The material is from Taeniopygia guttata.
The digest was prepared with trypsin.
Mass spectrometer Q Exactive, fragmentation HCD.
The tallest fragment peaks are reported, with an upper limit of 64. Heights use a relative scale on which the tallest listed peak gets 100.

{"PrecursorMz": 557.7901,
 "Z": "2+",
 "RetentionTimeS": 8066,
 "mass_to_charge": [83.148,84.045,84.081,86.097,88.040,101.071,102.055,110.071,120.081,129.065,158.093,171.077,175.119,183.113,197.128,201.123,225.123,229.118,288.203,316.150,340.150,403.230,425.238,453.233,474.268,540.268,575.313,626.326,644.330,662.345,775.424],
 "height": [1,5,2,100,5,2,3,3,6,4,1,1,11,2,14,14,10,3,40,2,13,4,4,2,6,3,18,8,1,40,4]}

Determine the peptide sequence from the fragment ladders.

The precursor ion (m/z 557.7901, charge 2+) has a neutral mass of 1113.566 Da.

The y ions, taken from the C-terminus, build up from water plus a proton (19.018):
y1 175.119: +156.101 = R
y2 288.203: +113.084 = L/I
y3 403.230: +115.027 = D
y4 474.268: +71.038 = A
y5 575.313: +101.045 = T
y6 662.345: +87.032 = S
y7 775.424: +113.079 = L/I
Last y ion to MH+: 339.15 = a stretch that the mass alone does not identify

b ions: N-terminus first, starting mass one proton (1.007):
b ion 225.123: +224.116 = a stretch that the mass alone does not identify
b ion 340.150: +115.027 = D
b ion 453.233: +113.083 = L/I
b ion 540.268: +87.035 = S

So far the sequence reads [gap 224.116]DLSTADLR, with masses in place of the unread parts. Any L could be I.

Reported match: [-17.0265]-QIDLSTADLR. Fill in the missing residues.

224.116: [-17.0265]-QI, 224.116 by calculation
Calculated mass 1113.567 Da; observed 1113.566 Da.

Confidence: 99%
Annotated peaks: immonium L/I = 86.097; y2+ = 288.203; y6+ = 662.345; y5+ = 575.313; internal LS = 201.123; a2+ = 197.128; b3+ = 340.150; y1+ = 175.119; b2+ = 225.123; y4+ = 474.268; immonium D = 88.040; a1+ = 84.045; a4+ = 425.238; y3+ = 403.230; y7+ = 775.424; internal ID = 229.118; b5+ = 540.268; immonium Q = 101.071; internal DLS = 316.150; b4+ = 453.233; internal LS-H2O = 183.113; y6-H2O+ = 644.330; y1-NH3+ = 158.093